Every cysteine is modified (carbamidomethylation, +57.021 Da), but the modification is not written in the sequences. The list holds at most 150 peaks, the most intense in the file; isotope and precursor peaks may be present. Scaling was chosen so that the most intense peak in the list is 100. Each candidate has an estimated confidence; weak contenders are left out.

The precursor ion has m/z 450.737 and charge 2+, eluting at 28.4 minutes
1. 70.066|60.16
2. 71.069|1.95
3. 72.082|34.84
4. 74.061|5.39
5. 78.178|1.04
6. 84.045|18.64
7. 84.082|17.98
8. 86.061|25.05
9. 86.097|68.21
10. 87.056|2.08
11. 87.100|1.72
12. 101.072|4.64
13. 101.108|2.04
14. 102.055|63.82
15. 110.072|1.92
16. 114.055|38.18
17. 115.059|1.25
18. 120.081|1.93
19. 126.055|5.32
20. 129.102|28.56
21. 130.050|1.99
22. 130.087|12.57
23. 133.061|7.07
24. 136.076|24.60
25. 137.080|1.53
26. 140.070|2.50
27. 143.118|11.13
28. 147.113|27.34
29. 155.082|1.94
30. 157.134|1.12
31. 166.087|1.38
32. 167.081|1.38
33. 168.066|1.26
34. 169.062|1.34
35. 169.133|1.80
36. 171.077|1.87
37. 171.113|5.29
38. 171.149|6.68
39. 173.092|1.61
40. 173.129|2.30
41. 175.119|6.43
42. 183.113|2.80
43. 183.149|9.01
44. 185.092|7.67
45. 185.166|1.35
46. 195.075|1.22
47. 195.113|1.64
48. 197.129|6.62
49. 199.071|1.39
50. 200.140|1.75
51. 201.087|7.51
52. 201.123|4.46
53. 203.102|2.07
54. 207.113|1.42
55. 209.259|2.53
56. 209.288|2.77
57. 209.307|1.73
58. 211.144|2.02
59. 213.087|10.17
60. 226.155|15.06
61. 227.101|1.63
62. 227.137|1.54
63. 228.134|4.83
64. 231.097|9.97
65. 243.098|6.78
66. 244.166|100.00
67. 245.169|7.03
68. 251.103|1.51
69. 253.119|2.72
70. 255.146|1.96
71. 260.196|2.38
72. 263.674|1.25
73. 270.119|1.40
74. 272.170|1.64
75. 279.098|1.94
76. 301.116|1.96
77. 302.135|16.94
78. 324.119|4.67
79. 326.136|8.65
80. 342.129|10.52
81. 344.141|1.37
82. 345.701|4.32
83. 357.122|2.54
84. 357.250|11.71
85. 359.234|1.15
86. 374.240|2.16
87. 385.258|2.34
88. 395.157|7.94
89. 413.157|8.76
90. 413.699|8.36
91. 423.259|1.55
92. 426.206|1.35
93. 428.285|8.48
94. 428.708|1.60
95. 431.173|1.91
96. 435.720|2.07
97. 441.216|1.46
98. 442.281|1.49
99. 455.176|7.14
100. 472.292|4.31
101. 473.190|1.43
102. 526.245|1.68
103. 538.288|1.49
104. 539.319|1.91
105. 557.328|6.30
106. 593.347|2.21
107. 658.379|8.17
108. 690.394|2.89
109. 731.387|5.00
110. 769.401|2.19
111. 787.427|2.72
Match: [+42.0106]-AETEALPK
How sure: 99%
Close rivals: none in contention
Molecular formula: C39H65N9O15
Monoisotopic mass: 899.4600 Da
Species: Felis catus
Order not fixed by the main ion series: none
Peaks accounted for: 70.066 [immonium P], 71.069 [immonium P isotope], 74.061 [immonium T], 84.045 [immonium E-H2O], 84.082 [immonium K-NH3], 86.061 [a1], 86.097 [immonium L/I], 87.100 [immonium L/I isotope], 101.108 [immonium K], 102.055 [immonium E], 114.055 [b1], 115.059 [b1 isotope], 129.102 [y1-H2O], 130.087 [y1-NH3], 147.113 [y1], 173.092 [internal EA-CO], 183.149 [internal LP-CO], 201.087 [internal EA], 203.102 [internal ET-CO], 211.144 [internal LP], 213.087 [internal ET-H2O], 226.155 [y2-H2O], 227.137 [y2-NH3], 231.097 [internal ET], 243.098 [b2], 244.166 [y2], 245.169 [y2 isotope], 302.135 [internal TEA], 326.136 [b3-H2O], 344.141 [b3], 357.250 [y3], 428.285 [y4], 455.176 [b4-H2O], 473.190 [b4], 539.319 [y5-H2O], 557.328 [y5], 658.379 [y6], 769.401 [y7-H2O], 787.427 [y7]

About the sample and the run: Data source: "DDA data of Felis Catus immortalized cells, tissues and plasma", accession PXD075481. Species: Felis catus. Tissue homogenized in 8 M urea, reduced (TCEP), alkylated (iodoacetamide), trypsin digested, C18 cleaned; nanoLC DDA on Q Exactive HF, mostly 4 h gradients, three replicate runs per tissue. Conditions of this sample: material: brain tissue; health: healthy. Digestion protease: trypsin. Precursors were fragmented using HCD; instrument: Q Exactive HF.